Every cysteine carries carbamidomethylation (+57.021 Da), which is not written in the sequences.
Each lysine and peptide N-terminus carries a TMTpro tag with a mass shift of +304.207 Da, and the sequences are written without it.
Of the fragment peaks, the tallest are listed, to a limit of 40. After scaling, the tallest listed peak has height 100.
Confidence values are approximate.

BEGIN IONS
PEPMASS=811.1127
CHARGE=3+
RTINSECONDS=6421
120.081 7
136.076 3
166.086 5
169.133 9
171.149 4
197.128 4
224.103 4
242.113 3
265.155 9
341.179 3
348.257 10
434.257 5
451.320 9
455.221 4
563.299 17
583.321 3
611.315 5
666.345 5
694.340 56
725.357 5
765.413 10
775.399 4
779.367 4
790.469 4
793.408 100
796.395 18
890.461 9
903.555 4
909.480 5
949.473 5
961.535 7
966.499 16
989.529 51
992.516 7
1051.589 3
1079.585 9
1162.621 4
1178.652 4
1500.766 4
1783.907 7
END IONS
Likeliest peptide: EEMVPVPGSVNGVNALGLVVF
Match confidence: 90%
Chemical formula: C104[13C]7H180N24[15N]2O32S
Calculated monoisotopic mass: 2430.3153 Da
Precursor error: +0.4 ppm
Intensity explained: 71%
Observed mass: 2430.316 Da
Order not shown by the fragments: P7-G12, V13-V19
Matched peaks:
- b4, 793.408
- b3, 694.340
- b6, 989.529
- b2, 563.299
- a4, 765.413
- y2, 265.155
- b5, 890.461
- internal VP-28, 169.133
- imm. F, 120.081
- a6, 961.535
- a3, 666.345
- y1, 166.086
- b1, 434.257
- internal PGSVN, 455.221
- internal VP, 197.128
- internal PGS-18, 224.103
- b12, 1500.766
- b4-18, 775.399
- internal PGS, 242.113
- internal VPGS, 341.179

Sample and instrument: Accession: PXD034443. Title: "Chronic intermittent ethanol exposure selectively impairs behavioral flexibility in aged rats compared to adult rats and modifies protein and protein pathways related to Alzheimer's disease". Organism: Rattus norvegicus. Sample conditions: material: hippocampus; time: aged (70 weeks old at start); tmt mix: ethanol gavage and water gavage rats; fraction: 17. Protein cleavage by trypsin. The mass spectrometer was Q Exactive HF.